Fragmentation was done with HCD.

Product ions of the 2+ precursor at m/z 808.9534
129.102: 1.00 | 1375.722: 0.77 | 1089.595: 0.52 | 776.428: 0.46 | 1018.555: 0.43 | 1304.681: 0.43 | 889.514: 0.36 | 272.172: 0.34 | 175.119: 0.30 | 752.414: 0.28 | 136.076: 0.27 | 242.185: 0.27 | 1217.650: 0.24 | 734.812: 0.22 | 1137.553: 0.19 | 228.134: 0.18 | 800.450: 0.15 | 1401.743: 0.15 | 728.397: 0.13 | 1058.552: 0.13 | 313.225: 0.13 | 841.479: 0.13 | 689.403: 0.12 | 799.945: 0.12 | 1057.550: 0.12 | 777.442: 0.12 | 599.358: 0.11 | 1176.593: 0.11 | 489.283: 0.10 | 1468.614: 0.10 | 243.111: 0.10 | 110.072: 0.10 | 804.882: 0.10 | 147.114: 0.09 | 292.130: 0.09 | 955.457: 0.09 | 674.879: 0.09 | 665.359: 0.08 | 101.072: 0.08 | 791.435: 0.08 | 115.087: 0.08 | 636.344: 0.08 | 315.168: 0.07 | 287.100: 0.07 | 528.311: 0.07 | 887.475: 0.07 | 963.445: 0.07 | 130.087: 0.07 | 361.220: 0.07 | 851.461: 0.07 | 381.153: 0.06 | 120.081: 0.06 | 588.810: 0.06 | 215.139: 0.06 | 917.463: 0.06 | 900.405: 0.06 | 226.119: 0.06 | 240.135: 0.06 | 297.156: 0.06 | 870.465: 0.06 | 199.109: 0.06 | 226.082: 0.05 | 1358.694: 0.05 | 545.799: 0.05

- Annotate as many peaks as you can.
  {"y(1) +R": 175.119, "y(3) +SV": 361.220, "y(4) +Q": 489.283, "y(6) +SL": 689.403, "y(7) +S": 776.428, "y(8) +I": 889.514, "y(9) +E": 1018.555, "y(10) +A": 1089.595, "y(11) +Q": 1217.650, "y(12) +S": 1304.681, "y(13) +A": 1375.722, "y(14)++ +K": 752.414, "b(2) +LK": 242.185, "b(3) +A": 313.225, "b(5) +SQ": 528.311, "b(6) +A": 599.358, "b(7) +E": 728.397, "b(8) +I": 841.479, "y(13)-NH3": 1358.694, "precursor-H2O++": 799.945, "int(QSV-H2O)": 297.156, "int(QSV)": 315.168, "Q immonium": 101.072, "precursor-H2O++ isotope": 800.450}

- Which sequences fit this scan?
  LKASQAEISSLQSVR, very strong, 99%